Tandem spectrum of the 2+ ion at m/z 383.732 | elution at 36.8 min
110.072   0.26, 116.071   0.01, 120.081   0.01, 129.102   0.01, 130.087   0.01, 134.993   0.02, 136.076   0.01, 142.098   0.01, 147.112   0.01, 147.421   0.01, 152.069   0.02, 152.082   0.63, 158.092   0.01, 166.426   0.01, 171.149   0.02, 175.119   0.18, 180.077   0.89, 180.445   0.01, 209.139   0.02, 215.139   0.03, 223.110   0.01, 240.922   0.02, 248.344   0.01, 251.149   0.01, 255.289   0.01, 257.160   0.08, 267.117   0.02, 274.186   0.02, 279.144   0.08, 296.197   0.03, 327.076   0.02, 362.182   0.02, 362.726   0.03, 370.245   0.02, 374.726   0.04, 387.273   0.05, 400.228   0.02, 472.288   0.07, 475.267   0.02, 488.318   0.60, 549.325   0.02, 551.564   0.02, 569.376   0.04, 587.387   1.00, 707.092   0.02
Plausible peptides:
#1 [+42.0106]-HVTLVR	firm
Formula: C34H59N11O9
Matched intensity: 89%
Protein match: RING finger protein 141 (RNF141, Q8WVD5)
Precursor neutral mass: 765.449 Da
Interpreted peaks: 587.387 y5, 180.077 b1, 152.082 a1, 488.318 y4, 110.072 Imm-H, 175.119 y1, 279.144 b2, 257.160 y2-NH3, 387.273 y3, 374.726 p-H2O^2, 569.376 y5-H2O, 215.139 TL internal, 370.245 y3-NH3, 274.186 y2, 362.182 b3-H2O, 475.267 b4-H2O, 251.149 a2, 158.092 y1-NH3

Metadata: Source organism: Homo sapiens. Proteins were cut into peptides with trypsin. MS2 fragmentation method: HCD.